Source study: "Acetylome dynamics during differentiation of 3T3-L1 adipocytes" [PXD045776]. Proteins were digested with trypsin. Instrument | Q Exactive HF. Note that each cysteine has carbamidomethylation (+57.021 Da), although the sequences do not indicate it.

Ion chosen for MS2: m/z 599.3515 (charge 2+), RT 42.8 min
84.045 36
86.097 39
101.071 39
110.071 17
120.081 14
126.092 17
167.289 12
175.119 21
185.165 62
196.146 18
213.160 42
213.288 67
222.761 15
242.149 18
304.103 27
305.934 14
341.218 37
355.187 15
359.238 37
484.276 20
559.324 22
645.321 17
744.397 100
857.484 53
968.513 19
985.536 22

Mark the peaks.
E-H2O immonium = 84.045, L/I immonium = 86.097, Q immonium = 101.071, y1 = 175.119, a2 = 185.165, b2 = 213.160, internal QL = 242.149, b3 = 341.218, y2 = 359.238, y8-H2O++ = 484.276, y4 = 559.324, y6 = 744.397, y7 = 857.484, y8-NH3 = 968.513, y8 = 985.536

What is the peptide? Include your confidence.
  LVQLGQAEK[+56.0262]R (confidence 0.90)

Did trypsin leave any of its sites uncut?
No.

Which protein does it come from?
Ubiquinone biosynthesis protein COQ9, mitochondrial (Coq9, Q8K1Z0), residues 162 to 171.